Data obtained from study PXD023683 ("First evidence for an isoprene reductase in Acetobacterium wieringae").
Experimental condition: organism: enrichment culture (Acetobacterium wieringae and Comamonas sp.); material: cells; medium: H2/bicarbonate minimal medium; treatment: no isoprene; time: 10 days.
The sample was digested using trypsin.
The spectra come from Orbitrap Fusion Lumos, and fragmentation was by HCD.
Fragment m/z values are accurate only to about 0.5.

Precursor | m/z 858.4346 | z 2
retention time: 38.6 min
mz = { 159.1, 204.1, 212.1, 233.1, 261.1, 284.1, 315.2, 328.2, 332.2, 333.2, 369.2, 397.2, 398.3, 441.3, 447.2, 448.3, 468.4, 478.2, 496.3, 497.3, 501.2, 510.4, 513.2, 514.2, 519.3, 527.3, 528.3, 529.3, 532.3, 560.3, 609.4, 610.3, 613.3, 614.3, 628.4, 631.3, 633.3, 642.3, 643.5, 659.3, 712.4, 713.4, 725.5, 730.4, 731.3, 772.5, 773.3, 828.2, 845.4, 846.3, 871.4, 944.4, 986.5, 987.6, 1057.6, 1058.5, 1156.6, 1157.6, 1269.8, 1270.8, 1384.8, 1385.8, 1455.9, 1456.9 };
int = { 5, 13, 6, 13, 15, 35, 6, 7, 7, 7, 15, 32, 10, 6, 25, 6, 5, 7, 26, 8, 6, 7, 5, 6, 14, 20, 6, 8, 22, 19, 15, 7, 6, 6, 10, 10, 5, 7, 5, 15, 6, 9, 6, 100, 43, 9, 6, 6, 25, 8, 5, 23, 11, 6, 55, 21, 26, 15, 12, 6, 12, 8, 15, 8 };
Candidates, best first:
* YPADLVLVDPNWEGK, probability 99%
Modified residues: none
Chemical formula: C80H118N18O24
Calculated mass: 1714.8566 Da
Precursor mass error: -1.2 ppm
Bonds covered: 12 of 14
Observed mass: 1714.855 Da
Order not fixed by the main ion series: Y1-P2, G14-K15
Assignments:
  204.1 y2
  333.2 y3
  519.3 y4
  633.3 y5
  730.4 y6
  845.4 y7
  944.4 y8
  1057.6 y9
  529.3 y9++
  1156.6 y10
  1269.8 y11
  1384.8 y12
  1455.9 y13
  261.1 b2
  332.2 b3
  447.2 b4
  560.3 b5
  659.3 b6
  772.5 b7
  871.4 b8
  986.5 b9
  712.4 y6-H2O
  713.4 y6-NH3
  642.3 b6-NH3
  233.1 a2
  532.3 a5
  631.3 a6
  159.1 Imm-W
  448.3 b4 M+1
  731.3 y6 M+1
  846.3 y7 M+1
  987.6 b9 M+1
  1058.5 y9 M+1
  1157.6 y10 M+1
  1270.8 y11 M+1
  1385.8 y12 M+1
  1456.9 y13 M+1